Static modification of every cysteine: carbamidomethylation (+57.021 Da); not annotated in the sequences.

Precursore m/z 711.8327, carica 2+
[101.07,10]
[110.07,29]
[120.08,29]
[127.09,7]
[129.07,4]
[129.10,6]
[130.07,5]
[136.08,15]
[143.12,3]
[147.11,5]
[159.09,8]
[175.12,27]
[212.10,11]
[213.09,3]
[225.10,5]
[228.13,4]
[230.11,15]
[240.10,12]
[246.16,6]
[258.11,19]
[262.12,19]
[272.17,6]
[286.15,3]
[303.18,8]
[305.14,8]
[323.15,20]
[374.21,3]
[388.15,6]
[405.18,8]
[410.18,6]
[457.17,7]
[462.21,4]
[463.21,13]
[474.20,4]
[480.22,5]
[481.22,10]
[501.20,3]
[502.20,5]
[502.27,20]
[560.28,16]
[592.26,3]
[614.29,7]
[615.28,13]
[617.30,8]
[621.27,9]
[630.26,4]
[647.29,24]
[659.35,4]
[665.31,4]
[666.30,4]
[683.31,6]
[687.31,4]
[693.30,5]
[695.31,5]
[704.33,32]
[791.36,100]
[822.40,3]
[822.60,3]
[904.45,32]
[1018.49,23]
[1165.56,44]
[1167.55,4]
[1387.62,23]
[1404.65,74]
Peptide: QEFNLSSDQAQR
Posterior probability: 0.99
Matched intensity: 54%
Bonds covered: 10 of 11
Protein match: Sensor histidine kinase RcsC (rcsC, A0ABD0BNY3)
Location: 50-61
Organism: Enterobacter cloacae
Order not fixed by the main ion series: Q1-E2
Fragment ions: a1 = 101.07 | imm F = 120.08 | y1 = 175.12 | int. NL = 228.13 | a2 = 230.11 | b2-18 = 240.10 | b2 = 258.11 | int. FN = 262.12 | y2-17 = 286.15 | y2 = 303.18 | y3 = 374.21 | b3-17 = 388.15 | b3 = 405.18 | b4-18 = 501.20 | y4 = 502.27 | b5-18 = 614.29 | b5-17 = 615.28 | y5 = 617.30 | y6-17 = 687.31 | y6 = 704.33 | y7 = 791.36 | y8 = 904.45 | y9 = 1018.49 | y10 = 1165.56

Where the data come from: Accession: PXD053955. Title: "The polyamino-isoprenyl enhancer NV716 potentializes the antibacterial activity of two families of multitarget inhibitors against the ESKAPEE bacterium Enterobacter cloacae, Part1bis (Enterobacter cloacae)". organism=Enterobacter cloacae. The enzyme used for digestion was trypsin. What were the spectra measured on? Q Exactive Plus. Charge deconvolution was applied to those fragments whose charge was readable.